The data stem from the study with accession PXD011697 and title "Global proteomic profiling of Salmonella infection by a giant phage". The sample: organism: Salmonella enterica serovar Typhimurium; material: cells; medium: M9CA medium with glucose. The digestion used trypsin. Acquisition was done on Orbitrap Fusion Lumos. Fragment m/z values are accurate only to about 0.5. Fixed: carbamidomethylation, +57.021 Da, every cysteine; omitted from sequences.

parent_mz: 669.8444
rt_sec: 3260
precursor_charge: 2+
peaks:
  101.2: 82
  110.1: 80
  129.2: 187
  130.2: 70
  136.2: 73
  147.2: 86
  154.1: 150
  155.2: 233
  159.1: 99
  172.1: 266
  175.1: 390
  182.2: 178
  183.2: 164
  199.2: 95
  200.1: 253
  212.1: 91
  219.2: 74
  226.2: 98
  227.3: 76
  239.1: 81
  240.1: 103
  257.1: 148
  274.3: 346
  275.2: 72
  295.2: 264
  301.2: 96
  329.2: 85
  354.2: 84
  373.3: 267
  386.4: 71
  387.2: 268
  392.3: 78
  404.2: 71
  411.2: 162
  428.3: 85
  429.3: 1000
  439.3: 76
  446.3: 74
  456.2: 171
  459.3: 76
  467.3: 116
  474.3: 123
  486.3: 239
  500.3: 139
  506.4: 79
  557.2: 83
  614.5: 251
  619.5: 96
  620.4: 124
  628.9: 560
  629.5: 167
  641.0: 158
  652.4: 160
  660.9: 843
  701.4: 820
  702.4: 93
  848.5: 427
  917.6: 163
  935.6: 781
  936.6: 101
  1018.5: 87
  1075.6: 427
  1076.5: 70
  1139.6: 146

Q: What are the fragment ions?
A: precursor-H2O^2 = 660.9, y6 = 701.4, y8 = 935.6, y7 = 848.5, y1 = 175.1, y2 = 274.3, b4-NH3 = 387.2, y3 = 373.3, a2 = 172.1, b2 = 200.1, y5 = 614.5, y4 = 486.3, b2-H2O = 182.2, y8-H2O = 917.6, b3 = 257.1, y10 = 1139.6, b5-NH3 = 474.3, b3-NH3 = 240.1, y8 13C = 936.6, y6 13C = 702.4, b3-H2O = 239.1, y8-H2O^2 = 459.3, b4 = 404.2

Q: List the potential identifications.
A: QAGM[Oxidation]SFSQLVVR (99%)